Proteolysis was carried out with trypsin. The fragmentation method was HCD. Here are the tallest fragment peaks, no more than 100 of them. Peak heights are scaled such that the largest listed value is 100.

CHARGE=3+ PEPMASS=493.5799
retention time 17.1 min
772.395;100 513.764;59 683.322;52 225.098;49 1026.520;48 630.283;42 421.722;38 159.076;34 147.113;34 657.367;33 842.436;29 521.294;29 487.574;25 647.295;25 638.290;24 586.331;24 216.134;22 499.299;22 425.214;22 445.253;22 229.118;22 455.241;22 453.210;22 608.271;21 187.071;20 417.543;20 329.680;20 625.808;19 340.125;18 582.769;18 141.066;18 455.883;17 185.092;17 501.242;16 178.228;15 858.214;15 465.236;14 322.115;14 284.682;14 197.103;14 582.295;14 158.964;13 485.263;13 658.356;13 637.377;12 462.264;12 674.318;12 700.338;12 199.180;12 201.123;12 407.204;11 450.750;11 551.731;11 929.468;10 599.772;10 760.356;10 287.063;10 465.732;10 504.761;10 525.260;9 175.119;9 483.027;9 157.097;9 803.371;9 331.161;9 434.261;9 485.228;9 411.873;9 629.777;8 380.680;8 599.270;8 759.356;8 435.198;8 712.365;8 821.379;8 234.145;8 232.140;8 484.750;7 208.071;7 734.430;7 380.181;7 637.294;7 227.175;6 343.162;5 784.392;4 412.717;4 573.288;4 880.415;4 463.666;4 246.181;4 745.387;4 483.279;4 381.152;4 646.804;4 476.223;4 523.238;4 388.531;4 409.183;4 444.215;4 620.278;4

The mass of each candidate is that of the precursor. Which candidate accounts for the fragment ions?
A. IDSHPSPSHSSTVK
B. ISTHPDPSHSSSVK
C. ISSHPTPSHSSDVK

Option: A; peptide: IDSHPSPSHSSTVK.

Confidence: 99%
Assigned peaks: [(147.113, "y1"), (201.123, "a2"), (229.118, "b2"), (246.181, "y2"), (322.115, "internal DSH-H2O"), (329.680, "y6++"), (340.125, "internal DSH"), (388.531, "y11+++"), (409.183, "internal SHPS"), (412.717, "y8-H2O++"), (417.543, "y12+++"), (421.722, "y8++"), (425.214, "a4"), (434.261, "y4"), (435.198, "b4-H2O"), (453.210, "b4"), (455.883, "y13+++"), (465.236, "y9++"), (487.574, "parent-H2O+++"), (504.761, "y10-H2O++"), (513.764, "y10++"), (521.294, "y5"), (523.238, "b10++"), (573.288, "y11-H2O++"), (582.295, "y11++"), (608.271, "b12-H2O++"), (625.808, "y12++"), (637.294, "b6"), (658.356, "y6"), (674.318, "y13-H2O++"), (683.322, "y13++"), (745.387, "y7"), (803.371, "b8-H2O"), (821.379, "b8"), (842.436, "y8"), (929.468, "y9"), (1026.520, "y10")]